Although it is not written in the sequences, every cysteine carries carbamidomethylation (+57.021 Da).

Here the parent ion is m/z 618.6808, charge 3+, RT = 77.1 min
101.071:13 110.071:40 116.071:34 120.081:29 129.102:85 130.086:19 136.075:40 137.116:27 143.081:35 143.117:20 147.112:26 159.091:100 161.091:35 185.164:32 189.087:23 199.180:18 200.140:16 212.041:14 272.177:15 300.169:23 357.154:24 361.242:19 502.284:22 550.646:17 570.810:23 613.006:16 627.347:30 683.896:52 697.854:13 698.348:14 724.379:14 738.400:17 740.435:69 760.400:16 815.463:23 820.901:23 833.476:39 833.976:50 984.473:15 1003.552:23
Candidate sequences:
1) STWLILHHKVYDLTK | 99%
Monoisotopic mass: 1853.0200 Da
Precursor error: +0.3 ppm
Matched intensity: 71%
Backbone bonds with an ion: 9 of 14
Stretches of unproven order: S1-T2, H8-K9, V10-D12, L13-T14
Matched peaks:
110.071  imm(H)
116.071  y2-NH3(2+)
129.102  y1-H2O
130.086  y1-NH3
136.075  imm(Y)
147.112  y1
159.091  imm(W)
161.091  a2
189.087  b2
272.177  internal WL-CO
300.169  internal WL
357.154  b3-H2O
361.242  y3
502.284  y8(2+)
570.810  y9(2+)
613.006  parent-NH3(3+)
627.347  y10(2+)
683.896  y11(2+)
738.400  y6
740.435  y12(2+)
833.476  y13(2+)
833.976  y13(2+)+i
1003.552  y8

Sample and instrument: The sample originates from Homo sapiens. Digest: trypsin. Acquired with HCD fragmentation.